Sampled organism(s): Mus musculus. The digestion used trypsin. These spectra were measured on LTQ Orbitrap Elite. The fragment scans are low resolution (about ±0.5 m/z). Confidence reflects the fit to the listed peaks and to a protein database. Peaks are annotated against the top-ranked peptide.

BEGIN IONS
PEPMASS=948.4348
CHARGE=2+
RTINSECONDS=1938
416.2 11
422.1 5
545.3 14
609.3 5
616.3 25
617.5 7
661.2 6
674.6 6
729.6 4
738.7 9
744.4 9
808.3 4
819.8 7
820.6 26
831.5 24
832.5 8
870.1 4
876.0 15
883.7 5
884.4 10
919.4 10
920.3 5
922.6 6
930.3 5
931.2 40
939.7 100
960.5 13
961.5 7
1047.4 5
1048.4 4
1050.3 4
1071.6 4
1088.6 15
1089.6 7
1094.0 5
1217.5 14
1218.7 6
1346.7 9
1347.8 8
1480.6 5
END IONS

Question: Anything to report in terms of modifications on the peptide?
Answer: No modification to report.

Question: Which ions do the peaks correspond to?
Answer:
- 939.7: precursor-H2O++
- 616.3: y(5)
- 831.5: y(7)
- 1088.6: y(9)
- 545.3: y(4)
- 1217.5: y(10)
- 960.5: y(8)
- 416.2: y(3)
- 919.4: b(7)-NH3
- 738.7: y(12)++
- 1346.7: y(11)
- 744.4: y(6)
- 1347.8: y(11) 13C
- 832.5: y(7) 13C
- 961.5: y(8) 13C
- 1089.6: y(9) 13C
- 819.8: y(13)++
- 617.5: y(5) 13C
- 1218.7: y(10) 13C
- 661.2: b(5)-H2O
- 1047.4: b(8)-H2O
- 920.3: b(7)-NH3 13C
- 609.3: y(10)++
- 1480.6: b(12)
- 808.3: b(6)
- 1071.6: y(9)-NH3

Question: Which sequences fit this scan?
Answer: EQYEEEQESKAELQR
How sure: 0.99

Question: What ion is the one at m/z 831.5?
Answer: m/z 831.5: y(7), the last 7 residues (SKAELQR), charge 1+.